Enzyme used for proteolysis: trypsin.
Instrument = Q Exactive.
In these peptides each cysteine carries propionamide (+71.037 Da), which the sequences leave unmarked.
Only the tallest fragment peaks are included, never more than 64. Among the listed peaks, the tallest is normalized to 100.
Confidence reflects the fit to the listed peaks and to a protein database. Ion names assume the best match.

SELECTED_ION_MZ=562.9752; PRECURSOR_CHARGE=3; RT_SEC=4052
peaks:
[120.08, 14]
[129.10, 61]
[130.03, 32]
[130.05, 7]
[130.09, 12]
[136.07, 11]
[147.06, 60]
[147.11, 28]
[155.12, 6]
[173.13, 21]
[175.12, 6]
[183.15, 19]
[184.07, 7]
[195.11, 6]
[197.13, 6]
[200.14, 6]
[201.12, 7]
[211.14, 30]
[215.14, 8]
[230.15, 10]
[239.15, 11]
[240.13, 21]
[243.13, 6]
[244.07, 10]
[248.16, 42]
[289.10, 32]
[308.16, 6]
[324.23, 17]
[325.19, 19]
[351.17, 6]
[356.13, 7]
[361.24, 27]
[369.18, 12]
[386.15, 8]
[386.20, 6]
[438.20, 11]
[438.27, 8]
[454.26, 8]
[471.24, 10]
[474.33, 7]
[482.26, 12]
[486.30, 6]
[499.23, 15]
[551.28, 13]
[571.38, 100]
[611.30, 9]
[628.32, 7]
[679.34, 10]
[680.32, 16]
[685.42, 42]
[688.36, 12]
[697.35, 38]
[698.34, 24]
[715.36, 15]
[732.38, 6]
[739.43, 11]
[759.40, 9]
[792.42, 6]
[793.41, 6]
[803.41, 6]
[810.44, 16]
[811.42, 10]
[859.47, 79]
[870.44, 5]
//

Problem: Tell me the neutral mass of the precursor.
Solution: It comes to 1685.904 Da, via (m/z − 1.00728) × 3.

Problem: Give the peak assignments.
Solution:
147.11 y(1) +K
248.16 y(2) +T
361.24 y(3) +I
474.33 y(4) +I
571.38 y(5) +P
685.42 y(6) +N
859.47 y(7) +C
386.20 b(3) +QKE
628.32 b(5) +LE
715.36 b(6) +S
129.10 y(1)-H2O
130.09 y(1)-NH3
230.15 y(2)-H2O
239.15 b(2)-H2O
240.13 b(2)-NH3
120.08 b(2)-H2O++
369.18 b(3)-NH3
482.26 b(4)-NH3
611.30 b(5)-NH3
697.35 b(6)-H2O
698.34 b(6)-NH3
811.42 b(7)-NH3
173.13 internal-SI-CO
183.15 internal-PI-CO
197.13 internal-IT-H2O
201.12 internal-SI
211.14 internal-PI
215.14 internal-IT
243.13 internal-EL
289.10 internal-CN
324.23 internal-PII
325.19 internal-NPI
386.15 internal-CNP
438.27 internal-NPII
499.23 internal-ICNP

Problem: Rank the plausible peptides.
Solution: QKELESICNPIITK [99%]

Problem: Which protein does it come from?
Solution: Heat shock 70 kDa protein cognate 4 (A0A8R2A5A3), residues 597 to 610.

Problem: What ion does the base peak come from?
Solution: mz=571.38; ion=y(5); description=the last 5 residues (PIITK), charge 1+

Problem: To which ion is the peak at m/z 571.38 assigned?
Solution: The signal at m/z 571.38 corresponds to y(5), namely the last 5 residues (PIITK), charge 1+.

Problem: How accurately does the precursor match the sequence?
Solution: From the calculated m/z, 562.9747, an error of +0.9 ppm follows.